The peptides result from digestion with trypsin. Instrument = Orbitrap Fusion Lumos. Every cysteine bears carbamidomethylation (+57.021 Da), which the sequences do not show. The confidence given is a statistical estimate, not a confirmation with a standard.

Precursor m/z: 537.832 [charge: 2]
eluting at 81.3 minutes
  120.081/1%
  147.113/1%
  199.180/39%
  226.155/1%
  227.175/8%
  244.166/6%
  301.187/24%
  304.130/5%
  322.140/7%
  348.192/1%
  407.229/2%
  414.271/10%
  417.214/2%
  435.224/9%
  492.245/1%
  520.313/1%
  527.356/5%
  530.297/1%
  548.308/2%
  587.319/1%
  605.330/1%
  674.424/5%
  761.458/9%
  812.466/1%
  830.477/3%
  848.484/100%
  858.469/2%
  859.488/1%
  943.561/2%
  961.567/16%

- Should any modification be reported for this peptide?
  No, none.

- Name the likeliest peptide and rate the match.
  IISSFLIGPK
Certainty: 99%

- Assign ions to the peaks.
  848.48 is y8, 199.18 is a2, 301.19 is y3, 961.57 is y9, 414.27 is y4, 761.46 is y7, 435.22 is int(ISSF), 227.18 is b2, 322.14 is int(SSF), 244.17 is y2, 674.42 is y6, 304.13 is int(SSF-18), 527.36 is y5, 830.48 is y8-18, 943.56 is y9-18, 548.31 is b5, 226.16 is y2-18, 520.31 is a5, 120.08 is immonium F, 530.30 is b5-18, 348.19 is int(SFL), 147.11 is y1